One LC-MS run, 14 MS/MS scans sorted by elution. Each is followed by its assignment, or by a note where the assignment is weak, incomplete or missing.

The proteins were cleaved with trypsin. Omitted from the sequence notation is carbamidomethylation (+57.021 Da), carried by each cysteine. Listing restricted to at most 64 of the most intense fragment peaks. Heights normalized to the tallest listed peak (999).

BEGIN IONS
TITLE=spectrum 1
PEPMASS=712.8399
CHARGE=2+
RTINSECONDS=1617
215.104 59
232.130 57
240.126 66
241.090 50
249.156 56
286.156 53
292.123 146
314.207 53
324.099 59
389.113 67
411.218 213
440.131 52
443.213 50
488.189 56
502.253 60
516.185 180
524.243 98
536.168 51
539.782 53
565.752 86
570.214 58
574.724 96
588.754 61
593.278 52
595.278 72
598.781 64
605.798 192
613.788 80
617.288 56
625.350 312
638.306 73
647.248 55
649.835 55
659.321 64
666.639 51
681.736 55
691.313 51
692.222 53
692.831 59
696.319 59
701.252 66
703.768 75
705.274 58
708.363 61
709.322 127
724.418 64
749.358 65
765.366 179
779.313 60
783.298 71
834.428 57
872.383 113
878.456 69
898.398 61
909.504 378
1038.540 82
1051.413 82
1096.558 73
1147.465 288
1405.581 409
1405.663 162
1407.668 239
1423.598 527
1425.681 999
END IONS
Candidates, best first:
- VN[+0.9840]DGEGQVTLTYK (confidence 0.98)
Modified residues: deamidation on N2
Theoretical neutral mass: 1423.6831 Da
Residues whose order the peaks leave open: V1-N2, D3-G4, G6-Q7, T9-L10, T11-K13
Interpreted peaks:
| m/z | ion |
|---|---|
| 411.218 | y3 +TYK |
| 625.350 | y5 +TL |
| 724.418 | y6 +V |
| 909.504 | y8 +GQ |
| 1038.540 | y9 +E |
| 605.798 | y11 2+ +DG |
| 215.104 | b2 +VN[+0.9840] |
| 516.185 | b5 +DGE |
| 539.782 | y10-NH3 2+ |
| 783.298 | b8-NH3 |
| 314.207 | VTL internal |

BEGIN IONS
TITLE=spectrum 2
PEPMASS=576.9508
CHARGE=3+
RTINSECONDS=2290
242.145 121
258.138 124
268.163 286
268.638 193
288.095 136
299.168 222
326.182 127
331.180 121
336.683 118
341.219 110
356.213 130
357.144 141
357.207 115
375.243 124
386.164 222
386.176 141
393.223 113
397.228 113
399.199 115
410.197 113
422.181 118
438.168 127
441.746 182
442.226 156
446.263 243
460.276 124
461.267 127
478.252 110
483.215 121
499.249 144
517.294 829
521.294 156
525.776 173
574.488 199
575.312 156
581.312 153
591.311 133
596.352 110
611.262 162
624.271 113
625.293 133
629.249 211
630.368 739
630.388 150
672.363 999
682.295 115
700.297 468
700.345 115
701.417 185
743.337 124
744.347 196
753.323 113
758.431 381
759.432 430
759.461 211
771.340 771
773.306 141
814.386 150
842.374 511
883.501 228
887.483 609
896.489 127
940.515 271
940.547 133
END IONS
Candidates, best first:
- AGHESFAAAEGAIGIAEK (confidence 0.90)
Modified residues: none
Theoretical neutral mass: 1727.8479 Da
Residues whose order the peaks leave open: A1-A7, I15-K18
Interpreted peaks:
| m/z | ion |
|---|---|
| 460.276 | y4 |
| 517.294 | y5 +G |
| 630.388 | y6 +I |
| 701.417 | y7 +A |
| 758.431 | y8 +G |
| 887.483 | y9 +E |
| 700.297 | b7 |
| 771.340 | b8 +A |
| 386.176 | b8 2+ |
| 842.374 | b9 +A |
| 940.515 | y10-H2O |
| 611.262 | b6-H2O |
| 682.295 | b7-H2O |
| 753.323 | b8-H2O |
| 814.386 | a9 |
| 299.168 | GAIG internal |

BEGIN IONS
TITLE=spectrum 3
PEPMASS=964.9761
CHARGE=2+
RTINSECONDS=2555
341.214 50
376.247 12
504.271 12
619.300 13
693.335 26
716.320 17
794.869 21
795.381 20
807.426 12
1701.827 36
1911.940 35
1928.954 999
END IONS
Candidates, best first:
- NLIYDNGGYIISDDKTK (confidence 0.90)
Modified residues: none
Theoretical neutral mass: 1927.9527 Da
Residues whose order the peaks leave open: N1-L2, N6-I11, S12-D14, K15-K17
Interpreted peaks:
| m/z | ion |
|---|---|
| 376.247 | y3 +KTK |
| 693.335 | y6 +SDD |
| 794.869 | y14 2+ |
| 1701.827 | y15 +I |
| 341.214 | b3 +NLI |
| 504.271 | b4 +Y |
| 619.300 | b5 +D |
| 716.320 | b6-NH3 |

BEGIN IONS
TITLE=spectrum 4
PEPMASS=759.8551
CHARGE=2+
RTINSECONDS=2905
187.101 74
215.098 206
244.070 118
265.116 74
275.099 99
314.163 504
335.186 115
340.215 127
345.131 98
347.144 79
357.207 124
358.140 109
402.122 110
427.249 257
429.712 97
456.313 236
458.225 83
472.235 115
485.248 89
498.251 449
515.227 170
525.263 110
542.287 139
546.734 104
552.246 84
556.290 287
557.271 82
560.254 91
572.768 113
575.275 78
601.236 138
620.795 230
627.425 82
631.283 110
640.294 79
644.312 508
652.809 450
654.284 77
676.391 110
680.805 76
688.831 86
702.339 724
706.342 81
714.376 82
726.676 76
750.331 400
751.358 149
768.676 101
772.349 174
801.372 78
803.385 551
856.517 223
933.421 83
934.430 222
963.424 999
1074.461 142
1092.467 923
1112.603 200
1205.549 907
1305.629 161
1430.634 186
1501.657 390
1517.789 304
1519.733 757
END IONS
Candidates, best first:
- DVVLECTGFYTSK (confidence 0.99)
Modified residues: only the fixed ones
Theoretical neutral mass: 1517.7072 Da
Residues whose order the peaks leave open: D1-V2, G8-F9, T11-K13
Interpreted peaks:
| m/z | ion |
|---|---|
| 335.186 | y3 +TSK |
| 498.251 | y4 +Y |
| 702.339 | y6 +GF |
| 803.385 | y7 +T |
| 963.424 | y8 +C |
| 1092.467 | y9 +E |
| 546.734 | y9 2+ |
| 1205.549 | y10 +L |
| 652.809 | y11 2+ +V |
| 215.098 | b2 +DV |
| 314.163 | b3 +V |
| 427.249 | b4 +L |
| 556.290 | b5 +E |
| 1074.461 | y9-H2O |
| 644.312 | y11-NH3 2+ |
| 751.358 | parent-NH3 2+ |
| 265.116 | YT internal |

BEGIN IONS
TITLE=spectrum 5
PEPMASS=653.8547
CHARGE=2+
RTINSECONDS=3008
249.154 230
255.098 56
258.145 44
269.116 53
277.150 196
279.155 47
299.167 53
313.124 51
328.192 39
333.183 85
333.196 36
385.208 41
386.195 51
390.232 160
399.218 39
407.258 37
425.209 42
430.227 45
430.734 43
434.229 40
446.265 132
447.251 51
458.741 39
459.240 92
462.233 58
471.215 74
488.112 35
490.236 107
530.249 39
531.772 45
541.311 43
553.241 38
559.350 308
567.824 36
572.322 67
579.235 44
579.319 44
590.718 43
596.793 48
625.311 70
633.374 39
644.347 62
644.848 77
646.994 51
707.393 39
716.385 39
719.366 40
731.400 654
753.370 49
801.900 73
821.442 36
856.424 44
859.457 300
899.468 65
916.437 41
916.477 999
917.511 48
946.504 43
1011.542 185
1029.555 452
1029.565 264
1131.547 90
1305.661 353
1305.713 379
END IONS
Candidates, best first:
- YIIGQGDLLTGR via the M+1 peak (confidence 0.99)
Modified residues: none
Theoretical neutral mass: 1304.7089 Da
Residues whose order the peaks leave open: Y1-I2, G6-D7, T10-R12
Interpreted peaks:
| m/z | ion |
|---|---|
| 333.183 | y3 +TGR |
| 446.265 | y4 +L |
| 559.350 | y5 +L |
| 731.400 | y7 +GD |
| 859.457 | y8 +Q |
| 430.227 | y8 2+ |
| 916.477 | y9 +G |
| 458.741 | y9 2+ |
| 1029.565 | y10 +I |
| 277.150 | b2 +YI |
| 390.232 | b3 +I |
| 447.251 | b4 +G |
| 899.468 | y9-NH3 |
| 1011.542 | y10-H2O |
| 249.154 | a2 |
| 644.347 | parent-H2O 2+ |
| 644.848 | parent-NH3 2+ |
| 299.167 | IGQ internal |
| 399.218 | GDLL internal |
| 459.240 | y9 2+ M+1 |

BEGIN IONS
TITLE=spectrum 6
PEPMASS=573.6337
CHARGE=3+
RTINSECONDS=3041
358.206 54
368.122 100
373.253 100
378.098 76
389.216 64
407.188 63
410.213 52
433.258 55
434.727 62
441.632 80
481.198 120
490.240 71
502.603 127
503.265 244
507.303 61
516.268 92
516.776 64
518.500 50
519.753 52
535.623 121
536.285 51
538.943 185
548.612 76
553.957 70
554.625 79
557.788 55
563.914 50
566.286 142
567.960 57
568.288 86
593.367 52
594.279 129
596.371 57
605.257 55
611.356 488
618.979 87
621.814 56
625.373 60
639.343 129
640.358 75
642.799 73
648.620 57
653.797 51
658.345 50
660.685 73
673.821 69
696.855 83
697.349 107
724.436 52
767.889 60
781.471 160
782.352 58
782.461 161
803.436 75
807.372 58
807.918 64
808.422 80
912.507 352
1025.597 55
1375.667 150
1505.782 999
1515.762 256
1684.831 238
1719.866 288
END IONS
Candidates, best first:
- NVIDDHLMGITHVVR (confidence 0.99)
Modified residues: none
Theoretical neutral mass: 1717.8934 Da
Residues whose order the peaks leave open: D5-H6, T11-H12, V13-R15
Interpreted peaks:
| m/z | ion |
|---|---|
| 373.253 | y3 +VVR |
| 611.356 | y5 +TH |
| 724.436 | y6 +I |
| 781.471 | y7 +G |
| 912.507 | y8 +M |
| 1025.597 | y9 +L |
| 639.343 | y11 2+ +DH |
| 696.855 | y12 2+ +D |
| 1505.782 | y13 +I |
| 502.603 | y13 3+ |
| 535.623 | y14 3+ +V |
| 673.821 | b12 2+ |
| 1375.667 | y12-NH3 |
| 567.960 | parent-NH3 3+ |
| 368.122 | DDH internal |

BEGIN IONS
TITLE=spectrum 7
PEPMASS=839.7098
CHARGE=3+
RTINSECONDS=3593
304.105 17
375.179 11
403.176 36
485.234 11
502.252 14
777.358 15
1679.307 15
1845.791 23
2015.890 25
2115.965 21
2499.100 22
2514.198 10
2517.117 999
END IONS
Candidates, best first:
- TSDVVVAGEFDQGSDEENIQVLK with a calcium ion in place of two protons (+37.947 Da); the site is not settled (confidence 0.40)
Interpreted peaks:
| m/z | ion |
|---|---|
| 1845.791 | y16 |
| 2015.890 | y18 +VA |
| 403.176 | b4 |
| 502.252 | b5 +V |
| 2517.117 | parent |

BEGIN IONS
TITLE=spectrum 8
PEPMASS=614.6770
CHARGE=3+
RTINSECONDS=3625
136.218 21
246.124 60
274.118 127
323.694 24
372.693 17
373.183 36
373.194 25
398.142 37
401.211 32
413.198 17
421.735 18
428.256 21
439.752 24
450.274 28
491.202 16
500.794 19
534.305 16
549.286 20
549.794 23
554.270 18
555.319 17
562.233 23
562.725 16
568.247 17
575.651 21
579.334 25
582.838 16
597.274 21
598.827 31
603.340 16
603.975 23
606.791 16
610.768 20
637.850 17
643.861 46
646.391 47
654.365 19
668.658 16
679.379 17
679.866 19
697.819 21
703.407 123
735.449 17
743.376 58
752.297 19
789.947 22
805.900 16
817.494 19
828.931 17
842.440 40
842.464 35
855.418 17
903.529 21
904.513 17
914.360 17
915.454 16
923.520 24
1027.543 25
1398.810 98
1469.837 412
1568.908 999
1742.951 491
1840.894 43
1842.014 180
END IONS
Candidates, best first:
- [+43.0058]-VMVALREPSLGPVFGVK (confidence 0.75)
Interpreted peaks:
| m/z | ion |
|---|---|
| 450.274 | y4 |
| 646.391 | y6 +PV |
| 323.694 | y6 2+ |
| 703.407 | y7 +G |
| 903.529 | y9 +SL |
| 500.794 | y10 2+ +P |
| 1398.810 | y13 +LRE |
| 1469.837 | y14 +A |
| 1568.908 | y15 +V |
| 274.118 | b2 +[+43.0058]-VM |
| 373.194 | b3 +V |
| 842.464 | b7 |
| 421.735 | b7 2+ |
| 598.827 | b11 2+ |
| 246.124 | a2 |

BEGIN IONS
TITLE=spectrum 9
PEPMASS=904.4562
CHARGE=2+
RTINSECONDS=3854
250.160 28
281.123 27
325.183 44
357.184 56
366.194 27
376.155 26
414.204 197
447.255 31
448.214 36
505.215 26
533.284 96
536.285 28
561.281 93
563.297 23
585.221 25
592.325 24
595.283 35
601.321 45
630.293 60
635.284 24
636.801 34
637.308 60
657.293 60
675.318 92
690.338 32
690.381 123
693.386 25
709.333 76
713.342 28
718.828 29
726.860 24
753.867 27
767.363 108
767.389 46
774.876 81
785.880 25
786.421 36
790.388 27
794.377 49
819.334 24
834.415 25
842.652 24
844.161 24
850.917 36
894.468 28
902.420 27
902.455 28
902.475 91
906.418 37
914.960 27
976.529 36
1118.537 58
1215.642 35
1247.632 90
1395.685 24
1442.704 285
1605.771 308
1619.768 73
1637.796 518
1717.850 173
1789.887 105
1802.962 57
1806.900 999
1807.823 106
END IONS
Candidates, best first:
- AVWGFNGTERPGAVYLA (confidence 0.90)
Modified residues: none
Theoretical neutral mass: 1806.9053 Da
Residues whose order the peaks leave open: A1-V2, G7-R10, P11-G12, A13-V14, L16-A17
Interpreted peaks:
| m/z | ion |
|---|---|
| 366.194 | y3 +YLA |
| 690.381 | y7 |
| 1247.632 | y12 |
| 1637.796 | y15 +WGF |
| 357.184 | b3 +AVW |
| 414.204 | b4 +G |
| 561.281 | b5 +F |
| 675.318 | b6 +N |
| 1118.537 | b10 |
| 636.801 | b12 2+ +PG |
| 1442.704 | b14 +AV |
| 1605.771 | b15 +Y |
| 447.255 | y4-H2O |
| 1619.768 | y15-H2O |
| 713.342 | b14-NH3 2+ |
| 794.377 | b15-H2O 2+ |
| 850.917 | b16-H2O 2+ |
| 533.284 | a5 |
| 325.183 | PGAV internal |
| 505.215 | WGFN internal |

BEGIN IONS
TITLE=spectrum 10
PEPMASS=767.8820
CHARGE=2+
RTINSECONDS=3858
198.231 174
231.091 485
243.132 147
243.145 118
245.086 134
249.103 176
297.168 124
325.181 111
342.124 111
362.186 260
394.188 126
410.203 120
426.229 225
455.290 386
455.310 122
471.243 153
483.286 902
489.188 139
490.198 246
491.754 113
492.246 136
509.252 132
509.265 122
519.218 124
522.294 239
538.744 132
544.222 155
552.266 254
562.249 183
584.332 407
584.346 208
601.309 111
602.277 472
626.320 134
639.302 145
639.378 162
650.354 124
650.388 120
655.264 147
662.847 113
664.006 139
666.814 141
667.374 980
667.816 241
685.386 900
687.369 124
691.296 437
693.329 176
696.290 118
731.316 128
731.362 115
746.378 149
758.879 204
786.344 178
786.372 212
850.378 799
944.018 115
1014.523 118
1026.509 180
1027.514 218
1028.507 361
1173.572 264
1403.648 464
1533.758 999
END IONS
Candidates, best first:
- LAQGITTPDEFIET (confidence 0.75)
Interpreted peaks:
| m/z | ion |
|---|---|
| 362.186 | y3 +IET |
| 509.265 | y4 +F |
| 850.378 | y7 +PDE |
| 483.286 | b5 |
| 584.346 | b6 +T |
| 685.386 | b7 +T |
| 1026.509 | b10 +PDE |
| 1173.572 | b11 +F |
| 1403.648 | y13-H2O |
| 667.374 | b7-H2O |
| 758.879 | parent-H2O 2+ |
| 602.277 | PDEFI internal |
| 731.316 | PDEFIE internal |
| 1027.514 | b10 M+1 |

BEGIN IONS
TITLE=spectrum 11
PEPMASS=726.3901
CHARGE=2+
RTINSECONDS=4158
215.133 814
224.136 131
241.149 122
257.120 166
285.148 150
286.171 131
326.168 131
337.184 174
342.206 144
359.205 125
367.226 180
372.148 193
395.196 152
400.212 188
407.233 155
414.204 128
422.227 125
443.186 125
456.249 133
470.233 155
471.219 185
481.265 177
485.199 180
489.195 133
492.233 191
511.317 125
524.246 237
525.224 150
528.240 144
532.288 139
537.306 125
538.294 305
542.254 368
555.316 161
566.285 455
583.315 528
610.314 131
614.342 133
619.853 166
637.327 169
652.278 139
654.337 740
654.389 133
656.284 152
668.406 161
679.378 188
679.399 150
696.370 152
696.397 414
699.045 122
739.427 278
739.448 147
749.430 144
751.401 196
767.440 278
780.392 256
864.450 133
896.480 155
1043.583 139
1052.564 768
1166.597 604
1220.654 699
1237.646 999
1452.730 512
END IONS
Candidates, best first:
- GVGQQILADAVNAPV (confidence 0.99)
Modified residues: none
Theoretical neutral mass: 1450.7780 Da
Residues whose order the peaks leave open: G1-Q5, D9-V11, P14-V15
Interpreted peaks:
| m/z | ion |
|---|---|
| 286.171 | y3 +APV |
| 400.212 | y4 +N |
| 470.233 | b5 |
| 583.315 | b6 +I |
| 696.397 | b7 +L |
| 767.440 | b8 +A |
| 1052.564 | b11 +DAV |
| 1166.597 | b12 +N |
| 1237.646 | b13 +A |
| 1220.654 | y12-H2O |
| 566.285 | b6-NH3 |
| 679.378 | b7-NH3 |
| 749.430 | b8-H2O |
| 864.450 | b9-H2O |
| 668.406 | a7 |

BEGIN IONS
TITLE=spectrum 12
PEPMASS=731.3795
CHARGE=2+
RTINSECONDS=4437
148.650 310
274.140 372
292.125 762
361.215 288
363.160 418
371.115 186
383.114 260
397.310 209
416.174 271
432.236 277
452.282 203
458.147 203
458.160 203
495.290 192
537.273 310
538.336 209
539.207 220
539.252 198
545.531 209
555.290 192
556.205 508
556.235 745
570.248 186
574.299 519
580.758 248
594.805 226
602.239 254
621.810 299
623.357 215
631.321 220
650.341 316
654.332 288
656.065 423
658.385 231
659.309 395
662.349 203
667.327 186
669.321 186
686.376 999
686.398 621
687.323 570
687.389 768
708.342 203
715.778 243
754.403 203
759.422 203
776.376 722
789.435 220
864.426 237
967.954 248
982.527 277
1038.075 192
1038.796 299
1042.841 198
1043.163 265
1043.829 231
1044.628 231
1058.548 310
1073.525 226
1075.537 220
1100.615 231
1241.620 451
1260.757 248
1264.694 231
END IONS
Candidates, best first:
- SFGAPLITNDGVSIA (confidence 0.55)
Interpreted peaks:
| m/z | ion |
|---|---|
| 776.376 | y8 |
| 292.125 | b3 +SFG |
| 363.160 | b4 +A |
| 686.376 | b7 +PLI |
| 1073.525 | b11 |
| 555.290 | b6-H2O |
| 1241.620 | b13-H2O |
| 658.385 | a7 |

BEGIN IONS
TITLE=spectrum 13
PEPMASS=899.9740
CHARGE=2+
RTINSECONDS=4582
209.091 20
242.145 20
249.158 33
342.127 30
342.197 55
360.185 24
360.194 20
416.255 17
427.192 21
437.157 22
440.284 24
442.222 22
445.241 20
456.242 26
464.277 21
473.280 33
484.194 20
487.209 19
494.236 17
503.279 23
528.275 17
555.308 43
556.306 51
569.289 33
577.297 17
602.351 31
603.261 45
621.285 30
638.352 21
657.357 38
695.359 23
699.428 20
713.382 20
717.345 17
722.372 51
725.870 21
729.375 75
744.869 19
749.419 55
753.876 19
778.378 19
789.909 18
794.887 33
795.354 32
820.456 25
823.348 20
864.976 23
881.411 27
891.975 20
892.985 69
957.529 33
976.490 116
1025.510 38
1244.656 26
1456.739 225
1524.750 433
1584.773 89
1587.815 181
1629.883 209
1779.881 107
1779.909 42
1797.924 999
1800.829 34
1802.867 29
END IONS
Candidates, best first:
- GLVDGIGTEEEILGQIR (confidence 0.60)
Interpreted peaks:
| m/z | ion |
|---|---|
| 416.255 | y3 +QIR |
| 473.280 | y4 +G |
| 957.529 | y8 |
| 1244.656 | y11 +GTE |
| 442.222 | b5 |
| 555.308 | b6 +I |
| 713.382 | b8 +GT |
| 695.359 | b8-H2O |

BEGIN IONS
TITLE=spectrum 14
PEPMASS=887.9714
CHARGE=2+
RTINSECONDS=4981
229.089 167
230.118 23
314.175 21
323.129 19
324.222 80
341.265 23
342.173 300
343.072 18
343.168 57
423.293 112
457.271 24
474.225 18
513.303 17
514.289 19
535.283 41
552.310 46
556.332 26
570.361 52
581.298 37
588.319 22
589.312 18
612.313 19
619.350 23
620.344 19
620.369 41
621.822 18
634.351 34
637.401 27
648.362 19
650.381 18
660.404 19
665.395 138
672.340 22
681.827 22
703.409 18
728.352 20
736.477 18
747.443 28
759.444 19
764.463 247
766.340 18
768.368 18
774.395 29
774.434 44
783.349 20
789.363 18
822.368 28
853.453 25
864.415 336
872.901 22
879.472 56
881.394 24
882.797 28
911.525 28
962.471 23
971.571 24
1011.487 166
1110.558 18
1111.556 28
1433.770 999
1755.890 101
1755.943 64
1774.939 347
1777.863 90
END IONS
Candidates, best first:
- NNIPLLVFPADTFASR (confidence 0.90)
Modified residues: none
Theoretical neutral mass: 1773.9414 Da
Residues whose order the peaks leave open: P4-L5, P9-D11, T12-R16
Interpreted peaks:
| m/z | ion |
|---|---|
| 581.298 | y5 |
| 864.415 | y8 +PAD |
| 1011.487 | y9 +F |
| 1110.558 | y10 +V |
| 612.313 | y11 2+ +L |
| 1433.770 | y13 +PL |
| 229.089 | b2 +NN |
| 342.173 | b3 +I |
| 552.310 | b5 +PL |
| 665.395 | b6 +L |
| 764.463 | b7 +V |
| 911.525 | b8 +F |
| 535.283 | b5-NH3 |
| 648.362 | b6-NH3 |
| 747.443 | b7-NH3 |
| 314.175 | a3 |
| 637.401 | a6 |
| 879.472 | parent-NH3 2+ |
| 1774.939 | parent |
| 423.293 | PLLV internal |
| 570.361 | PLLVF internal |